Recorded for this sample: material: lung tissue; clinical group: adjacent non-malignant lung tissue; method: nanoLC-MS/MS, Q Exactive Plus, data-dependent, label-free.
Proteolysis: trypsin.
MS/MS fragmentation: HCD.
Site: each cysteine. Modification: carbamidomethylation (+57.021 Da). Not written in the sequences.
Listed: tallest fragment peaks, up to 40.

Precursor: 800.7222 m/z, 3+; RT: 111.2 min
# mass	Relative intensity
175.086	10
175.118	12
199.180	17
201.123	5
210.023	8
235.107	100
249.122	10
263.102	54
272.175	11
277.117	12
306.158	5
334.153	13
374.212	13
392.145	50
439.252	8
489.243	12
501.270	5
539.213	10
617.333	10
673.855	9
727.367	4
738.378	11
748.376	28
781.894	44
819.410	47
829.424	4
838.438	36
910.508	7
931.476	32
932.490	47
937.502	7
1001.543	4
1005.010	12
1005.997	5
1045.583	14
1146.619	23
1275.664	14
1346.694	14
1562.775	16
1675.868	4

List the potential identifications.
#1 DFEFWLSEAETLLAMKDQAR	confident

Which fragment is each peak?
y1 = 175.118, y3 = 374.212, y4 = 489.243, y5 = 617.333, y6 = 748.376, y7 = 819.410, y8 = 932.490, y9 = 1045.583, y10 = 1146.619, y11 = 1275.664, y12 = 1346.694, y12++ = 673.855, y13++ = 738.378, y14 = 1562.775, y14++ = 781.894, y15 = 1675.868, y15++ = 838.438, y16++ = 931.476, y17++ = 1005.010, b2 = 263.102, b3 = 392.145, b4 = 539.213, y15-H2O++ = 829.424, a2 = 235.107, int(LS) = 201.123, int(FE-CO) = 249.122, int(FE) = 277.117, int(FW-CO) = 306.158, int(FW) = 334.153

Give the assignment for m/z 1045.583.
Ion: y9. m/z: 1045.583. Corresponds to the last 9 residues (LLAMKDQAR), charge 1+.

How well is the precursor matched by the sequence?
The m/z calculates to 800.7229, so the error is -0.8 ppm.